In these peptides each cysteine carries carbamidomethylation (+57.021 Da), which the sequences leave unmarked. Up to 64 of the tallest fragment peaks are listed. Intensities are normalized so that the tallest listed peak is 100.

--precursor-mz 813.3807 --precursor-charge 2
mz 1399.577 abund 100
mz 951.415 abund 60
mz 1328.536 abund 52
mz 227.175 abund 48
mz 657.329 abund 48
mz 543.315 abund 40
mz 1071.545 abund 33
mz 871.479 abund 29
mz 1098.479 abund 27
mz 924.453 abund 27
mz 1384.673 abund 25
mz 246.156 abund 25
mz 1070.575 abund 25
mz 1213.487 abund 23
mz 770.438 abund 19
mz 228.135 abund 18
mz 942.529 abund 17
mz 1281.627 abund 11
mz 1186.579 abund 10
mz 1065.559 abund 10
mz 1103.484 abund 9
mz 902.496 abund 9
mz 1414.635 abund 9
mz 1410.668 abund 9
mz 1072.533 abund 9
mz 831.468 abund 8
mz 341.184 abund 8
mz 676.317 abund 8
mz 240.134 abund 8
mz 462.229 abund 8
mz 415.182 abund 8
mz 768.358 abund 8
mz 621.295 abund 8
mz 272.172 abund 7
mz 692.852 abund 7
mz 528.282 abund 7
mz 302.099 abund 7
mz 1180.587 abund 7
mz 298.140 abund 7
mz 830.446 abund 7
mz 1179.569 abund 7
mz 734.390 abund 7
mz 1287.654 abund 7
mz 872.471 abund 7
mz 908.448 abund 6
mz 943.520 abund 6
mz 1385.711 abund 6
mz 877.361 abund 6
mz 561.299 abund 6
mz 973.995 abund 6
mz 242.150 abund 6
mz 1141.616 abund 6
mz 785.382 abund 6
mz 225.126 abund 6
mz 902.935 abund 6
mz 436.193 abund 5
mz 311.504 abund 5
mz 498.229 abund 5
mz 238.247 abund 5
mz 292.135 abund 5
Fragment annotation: 246.156 y2 | 462.229 y4 | 561.299 y5 | 676.317 y6 | 951.415 y8 | 1098.479 y9 | 1328.536 y11 | 1399.577 y12 | 227.175 b2 | 877.361 y7-NH3 | 657.329 b6-H2O | 302.099 internal-ADD | 415.182 internal-LADD
Best candidate: ILADDFGW(+31.99)DVTDAR (90%)
Modified residues: dioxidation on W8
Elemental formula: C71H104N18O26
Calculated monoisotopic mass: 1624.7369 Da
Error: +6.1 ppm
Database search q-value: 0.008
Protein match: Elongation factor 2 (BJF96_g2398, A0A2J8CTE7)
Location: 619-632
Measured neutral mass: 1624.747 Da

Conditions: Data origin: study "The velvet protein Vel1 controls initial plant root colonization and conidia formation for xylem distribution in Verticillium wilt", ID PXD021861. Organism(s): Verticillium dahliae JR2. Mycelium grown 72 h in potato dextrose medium; lysate GFP-Trap pull-down, glycine elution, chloroform-methanol precipitation, RapiGest, trypsin digestion, StageTip cleanup; nanoLC on PepMap C18 50 cm column, Q Exactive HF, HCD, label-free quantification. Cleaved with trypsin. Recorded on Q Exactive HF. Peaks come from MaxQuant's processed lists, in which most multiply charged fragments are given as 1+.